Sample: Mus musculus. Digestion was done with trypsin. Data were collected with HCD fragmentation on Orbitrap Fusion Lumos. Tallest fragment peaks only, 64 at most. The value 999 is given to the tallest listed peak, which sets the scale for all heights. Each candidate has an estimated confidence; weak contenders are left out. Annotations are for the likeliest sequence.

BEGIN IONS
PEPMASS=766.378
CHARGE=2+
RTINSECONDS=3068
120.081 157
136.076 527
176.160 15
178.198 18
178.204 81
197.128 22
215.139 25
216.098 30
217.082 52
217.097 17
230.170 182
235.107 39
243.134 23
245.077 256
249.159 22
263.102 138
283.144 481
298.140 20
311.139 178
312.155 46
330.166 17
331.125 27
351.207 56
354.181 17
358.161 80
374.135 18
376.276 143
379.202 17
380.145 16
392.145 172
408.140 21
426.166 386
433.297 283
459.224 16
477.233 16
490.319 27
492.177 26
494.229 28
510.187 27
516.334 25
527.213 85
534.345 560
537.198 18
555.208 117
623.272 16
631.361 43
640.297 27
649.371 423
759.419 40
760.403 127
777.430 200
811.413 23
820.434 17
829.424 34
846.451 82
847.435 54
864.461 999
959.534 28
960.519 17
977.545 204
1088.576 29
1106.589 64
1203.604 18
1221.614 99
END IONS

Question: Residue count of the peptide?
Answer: Peptide length = 11 residues.

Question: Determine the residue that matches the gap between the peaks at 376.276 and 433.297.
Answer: For a gap of 57.021, the match is glycine (G), with residue mass 57.021.

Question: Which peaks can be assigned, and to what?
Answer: 864.46 [y6], 534.35 [y3], 136.08 [immonium Y], 283.14 [a2], 649.37 [y4], 426.17 [b3], 433.30 [y2], 245.08 [internal DE], 977.55 [y7], 777.43 [y5], 230.17 [tag ion], 311.14 [b2], 392.15 [internal FDE], 120.08 [immonium F], 376.28 [y1], 263.10 [internal FD], 760.40 [y5-17], 555.21 [b4], 1221.61 [y9], 527.21 [a4], 846.45 [y6-18], 358.16 [internal DEI], 1106.59 [y8], 847.44 [y6-17], 217.08 [internal DT], 312.16 [internal EIS-18], 631.36 [y4-18], 759.42 [y5-18], 235.11 [internal FD-28], 216.10 [internal SQ], 1088.58 [y8-18], 959.53 [y7-18], 331.13 [internal SQD], 516.33 [y3-18], 215.14 [internal EI-28], 243.13 [internal EI], 374.14 [internal FDE-18], 537.20 [b4-18], 1203.60 [y9-18], 330.17 [internal EIS], 960.52 [y7-17]

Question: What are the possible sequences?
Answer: YFDEISQDTGK[TMT6plex] [0.99]

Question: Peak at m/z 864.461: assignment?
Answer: The ion observed at m/z 864.461 is y6. It represents the last 6 residues (SQDTGK), charge 1+.

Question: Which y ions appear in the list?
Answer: y1, y2, y3, y4, y5, y6, y7, y8 and y9.